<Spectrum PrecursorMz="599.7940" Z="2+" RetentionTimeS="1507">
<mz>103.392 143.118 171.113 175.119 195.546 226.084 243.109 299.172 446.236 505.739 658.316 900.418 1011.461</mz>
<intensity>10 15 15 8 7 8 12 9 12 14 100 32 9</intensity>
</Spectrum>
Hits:
  AVQNQPDEAAR - 0.99
Mods: none
Elemental formula: C48H79N17O19
Precursor error: -0.3 ppm
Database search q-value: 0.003
Order not shown by the fragments: A1-V2, N4-Q5, P6-D7, E8-A10
Peak labels: a2 (143.12) | b2 (171.11) | y1 (175.12) | int. QN (243.11) | b3 (299.17) | y4 (446.24) | y9-H2O^2 (505.74) | y6 (658.32) | y8 (900.42)

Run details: Cleavage enzyme: trypsin. The measurements were made on Q Exactive HF.